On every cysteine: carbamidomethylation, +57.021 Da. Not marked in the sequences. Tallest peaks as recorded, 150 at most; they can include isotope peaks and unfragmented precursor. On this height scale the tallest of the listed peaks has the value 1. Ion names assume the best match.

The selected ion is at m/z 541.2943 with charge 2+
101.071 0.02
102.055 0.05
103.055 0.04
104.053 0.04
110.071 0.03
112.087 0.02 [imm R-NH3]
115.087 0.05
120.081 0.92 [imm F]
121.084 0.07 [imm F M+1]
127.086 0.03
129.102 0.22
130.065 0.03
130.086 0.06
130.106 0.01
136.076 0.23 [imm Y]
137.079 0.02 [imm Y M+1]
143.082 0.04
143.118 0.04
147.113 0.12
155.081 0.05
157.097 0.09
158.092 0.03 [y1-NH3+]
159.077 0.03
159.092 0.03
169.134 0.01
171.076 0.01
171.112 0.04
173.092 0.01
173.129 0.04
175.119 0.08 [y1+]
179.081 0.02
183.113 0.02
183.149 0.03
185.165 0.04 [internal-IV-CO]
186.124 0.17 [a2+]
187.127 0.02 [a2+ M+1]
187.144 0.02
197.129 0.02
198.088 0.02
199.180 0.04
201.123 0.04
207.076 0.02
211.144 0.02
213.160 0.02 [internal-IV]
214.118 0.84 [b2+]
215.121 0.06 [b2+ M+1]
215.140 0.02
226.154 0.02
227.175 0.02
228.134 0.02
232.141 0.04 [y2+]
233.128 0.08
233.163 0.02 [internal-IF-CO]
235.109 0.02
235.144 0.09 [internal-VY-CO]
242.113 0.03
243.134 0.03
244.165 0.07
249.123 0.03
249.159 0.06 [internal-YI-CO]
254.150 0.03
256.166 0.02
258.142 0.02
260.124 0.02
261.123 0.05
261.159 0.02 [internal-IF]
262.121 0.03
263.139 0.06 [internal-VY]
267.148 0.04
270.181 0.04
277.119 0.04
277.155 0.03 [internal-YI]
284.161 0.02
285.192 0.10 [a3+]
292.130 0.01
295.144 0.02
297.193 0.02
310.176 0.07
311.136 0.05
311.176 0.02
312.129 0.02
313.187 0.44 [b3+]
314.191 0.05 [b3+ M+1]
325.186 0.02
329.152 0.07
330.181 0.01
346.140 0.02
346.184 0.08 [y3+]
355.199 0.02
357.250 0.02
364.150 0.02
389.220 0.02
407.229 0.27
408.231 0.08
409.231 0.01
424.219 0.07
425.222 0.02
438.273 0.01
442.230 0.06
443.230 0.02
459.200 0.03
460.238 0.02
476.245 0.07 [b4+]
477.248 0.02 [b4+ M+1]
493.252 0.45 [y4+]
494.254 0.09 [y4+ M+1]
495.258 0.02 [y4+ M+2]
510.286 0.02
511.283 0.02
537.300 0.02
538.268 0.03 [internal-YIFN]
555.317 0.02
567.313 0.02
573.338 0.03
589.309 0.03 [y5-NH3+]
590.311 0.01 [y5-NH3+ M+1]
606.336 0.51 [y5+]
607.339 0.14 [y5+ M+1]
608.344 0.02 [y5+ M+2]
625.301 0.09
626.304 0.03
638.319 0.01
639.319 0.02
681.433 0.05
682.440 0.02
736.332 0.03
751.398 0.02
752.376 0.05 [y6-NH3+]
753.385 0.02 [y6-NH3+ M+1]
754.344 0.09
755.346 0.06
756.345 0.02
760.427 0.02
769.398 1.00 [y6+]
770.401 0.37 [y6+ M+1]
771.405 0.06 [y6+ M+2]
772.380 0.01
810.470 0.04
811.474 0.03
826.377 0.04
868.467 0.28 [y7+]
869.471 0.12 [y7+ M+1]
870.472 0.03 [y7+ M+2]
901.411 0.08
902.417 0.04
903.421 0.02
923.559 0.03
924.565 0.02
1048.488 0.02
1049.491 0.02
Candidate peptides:
- [Carbamyl]-GIVYIFNGR, 0.99
Monoisotopic mass: 1080.5716 Da
Error: +2.2 ppm
Explained intensity: 64%
Backbone bonds with an ion: 7 of 8
Protein match: Integrin alpha-V (ITGAV, P06756)
Measured neutral mass: 1080.574 Da
Residues whose order the peaks leave open: G1-I2

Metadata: Species sampled: Homo sapiens. Recorded for this sample: material: cell line; strain: KURAMOCHI. Protease used: trypsin. Fragmented by HCD.